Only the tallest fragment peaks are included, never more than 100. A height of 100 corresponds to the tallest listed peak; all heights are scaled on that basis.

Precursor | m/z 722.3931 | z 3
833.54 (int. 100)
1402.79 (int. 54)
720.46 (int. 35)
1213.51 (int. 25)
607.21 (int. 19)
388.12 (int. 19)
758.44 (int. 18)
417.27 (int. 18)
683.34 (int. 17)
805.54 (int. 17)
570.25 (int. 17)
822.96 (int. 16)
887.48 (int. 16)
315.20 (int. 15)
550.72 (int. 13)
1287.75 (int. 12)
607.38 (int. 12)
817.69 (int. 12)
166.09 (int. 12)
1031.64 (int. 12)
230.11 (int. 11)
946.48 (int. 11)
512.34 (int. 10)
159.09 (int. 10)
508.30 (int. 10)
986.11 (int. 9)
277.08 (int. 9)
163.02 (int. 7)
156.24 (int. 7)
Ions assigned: b4 = 508.30, b5 = 607.38, b6 = 720.46, b7 = 833.54, b7 2+ = 417.27, b9 = 1031.64, b11 = 1287.75, b12 = 1402.79, b13 2+ = 758.44, b14 2+ = 822.96, b15 2+ = 887.48, a7 = 805.54, internal TQ = 230.11, internal EM[Oxidation] = 277.08, internal PTQQD = 570.25, internal PTQQDI = 683.34
Call: TIRHVLLPTQQDIEEM[Oxidation]LL
Assignment confidence: high, 99%
Other contenders: none
Mods: oxidation on M16
Chemical formula: C95H161N25O30S
Theoretical neutral mass: 2164.1562 Da
Bond coverage: 10 of 17
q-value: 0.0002
Source protein: Protein isy-1 (isy-1, Q20716)
Location: 237-254
Organism: Caenorhabditis elegans
Neutral mass: 2164.157 Da
Order not fixed by the main ion series: T1-H4, P8-T9, M16-L18

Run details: Biological source: Caenorhabditis elegans. Sample details: strain: syp-4::ha(ie29); gfp::cosa-1(meIs8); genotype: HA-tagged SYP-4, GFP-tagged COSA-1; material: meiotic nuclei from germline; time: young adult (48 hours after L1); medium: peptone-enriched nematode growth medium with E. coli OP50; treatment: bait: anti-HA antibody (SYP-4::HA); extract: anti-HA immunoprecipitation, in-gel digestion. For digestion, chymotrypsin was used.